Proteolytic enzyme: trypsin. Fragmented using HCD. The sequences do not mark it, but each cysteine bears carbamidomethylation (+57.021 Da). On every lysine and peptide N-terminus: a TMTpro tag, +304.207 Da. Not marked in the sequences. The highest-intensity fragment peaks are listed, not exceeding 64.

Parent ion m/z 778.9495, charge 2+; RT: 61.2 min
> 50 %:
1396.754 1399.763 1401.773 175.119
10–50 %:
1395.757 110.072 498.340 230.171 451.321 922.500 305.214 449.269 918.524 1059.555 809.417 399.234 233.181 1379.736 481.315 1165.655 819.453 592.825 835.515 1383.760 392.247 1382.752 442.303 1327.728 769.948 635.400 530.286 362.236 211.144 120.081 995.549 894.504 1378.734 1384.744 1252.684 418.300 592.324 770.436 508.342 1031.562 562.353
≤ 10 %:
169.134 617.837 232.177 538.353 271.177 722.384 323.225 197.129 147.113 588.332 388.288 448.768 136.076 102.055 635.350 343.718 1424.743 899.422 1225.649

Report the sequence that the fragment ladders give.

The precursor sits at m/z 778.9495 with charge 2+, so the neutral mass is 1555.884 Da.

y series, read from the C-terminus, starting from water plus a proton (19.018):
y1 175.119: +156.101 = R
y(n) 498.340: +323.221 = residues left unassigned
y(n) 635.400: +137.060 = H
y(n) 835.515: +200.115 = possibly L/I + S, or T + V
y(n) 995.549: +160.034 = C(+57.02)
y(n) 1165.655: +170.106 = possibly A + V, or G + L/I
What remains between the final y ion and the whole peptide (MH+)? 391.24 = S with the terminal +304.21

b ladder from the N-terminus, baseline proton = 1.007:
b1 392.247: +391.240 = S with the terminal +304.21
b2 449.269: +57.022 = G
b3 562.353: +113.084 = L/I
b4 722.384: +160.031 = C(+57.02)
b5 809.417: +87.033 = S
b6 922.500: +113.083 = L/I
b7 1059.555: +137.055 = H

These singly charged ions give only part of the sequence: SGLCSLH{323.221}R. L stands for leucine or isoleucine, which have the same mass.

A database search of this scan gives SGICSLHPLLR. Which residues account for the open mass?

PLL weighs 323.221, for the gap of 323.221.
Its calculated mass is 1555.883 Da, and the precursor gives 1555.884.

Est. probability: 99%
Identified fragments:
  110.072 immonium H
  175.119 y1+
  271.177 y2-NH3+
  305.214 whole tag
  392.247 b1+
  449.269 b2+
  481.315 y4-NH3+
  498.340 y4+
  530.286 b7++
  562.353 b3+
  635.350 b9++
  635.400 y5+
  722.384 b4+
  769.948 prec-H2O++
  770.436 prec-NH3++
  809.417 b5+
  835.515 y7+
  894.504 a6+
  922.500 b6+
  995.549 y8+
  1031.562 a7+
  1059.555 b7+
  1165.655 y10+